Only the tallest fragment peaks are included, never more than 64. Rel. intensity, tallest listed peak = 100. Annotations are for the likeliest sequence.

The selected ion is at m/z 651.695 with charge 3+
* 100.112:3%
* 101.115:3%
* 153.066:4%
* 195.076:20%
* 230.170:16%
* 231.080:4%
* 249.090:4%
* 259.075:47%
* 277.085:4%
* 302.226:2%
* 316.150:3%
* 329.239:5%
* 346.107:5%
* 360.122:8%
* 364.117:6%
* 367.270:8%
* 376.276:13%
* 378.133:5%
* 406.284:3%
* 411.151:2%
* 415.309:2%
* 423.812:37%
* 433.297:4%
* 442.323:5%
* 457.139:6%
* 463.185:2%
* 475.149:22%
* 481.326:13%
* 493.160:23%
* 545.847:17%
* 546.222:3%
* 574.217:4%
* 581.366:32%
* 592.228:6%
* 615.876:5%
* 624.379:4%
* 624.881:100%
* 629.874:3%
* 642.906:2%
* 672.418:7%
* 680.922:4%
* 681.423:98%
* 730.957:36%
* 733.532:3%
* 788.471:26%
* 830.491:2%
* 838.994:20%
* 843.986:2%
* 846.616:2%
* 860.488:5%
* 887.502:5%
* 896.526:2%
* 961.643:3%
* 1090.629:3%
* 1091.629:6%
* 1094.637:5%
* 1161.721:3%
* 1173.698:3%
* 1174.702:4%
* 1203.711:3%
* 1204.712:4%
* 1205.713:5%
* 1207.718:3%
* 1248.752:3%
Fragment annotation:
y1 +K[+229.1629] 376.276
y2 +K[+229.1629] 733.532
y2(2+) 367.270
y3 +I 846.616
y3(2+) 423.812
y4 +D 961.643
y4(2+) 481.326
y5(2+) +E 545.847
y6 +A 1161.721
y6(2+) 581.366
y7 +S 1248.752
y7(2+) 624.881
y8(2+) +L 681.423
y9(2+) +V 730.957
y10(2+) +D 788.471
y11(2+) +T 838.994
b2 +[+42.0106]-SM[+15.9949] 277.085
b3 +T 378.133
b4 +D 493.160
b5 +V 592.228
y7-H2O(2+) 615.876
y8-H2O(2+) 672.418
b2-H2O 259.075
b3-H2O 360.122
b4-H2O 475.149
b5-H2O 574.217
a2 249.090
internal TDV 316.150
internal M[+15.9949]TD-H2O 346.107
internal M[+15.9949]TD 364.117
internal M[+15.9949]TDV 463.185
tag ion 230.170
Assignment: [+42.0106]-SM[+15.9949]TDVLSAEDIK[+229.1629]K[+229.1629] (confident)
PTMs: acetylation on the N-terminus, oxidation on M2, a TMT 6/10/11-plex tag on K12 and a TMT 6/10/11-plex tag on K13 | Molecular formula: C78[13C]8H147N17[15N]2O29S | Intensity explained: 82% | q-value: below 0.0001 | Organism: Mus musculus | Neutral mass: 1952.063 Da

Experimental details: The sample was sourced from Mus musculus. The study asks how the natural compound Corylin delays aging in mice, using proteome, phosphoproteome and lysine acetylome profiling of quadriceps, kidney and liver from male and female mice. Young, aged, and aged Corylin-treated mice are compared, with samples multiplexed by TMT 10-plex labeling alongside a pooled reference channel. These runs are the phosphoproteome part. Experimental condition: strain: C57BL/6J; material: quadriceps muscle; extract: TiO2 phosphopeptide enrichment (acetyl-lysine flow-through); sex: male; mixed groups: young, aged, aged + Corylin, pooled reference. The digest was prepared with trypsin. MS used: Orbitrap Fusion Lumos.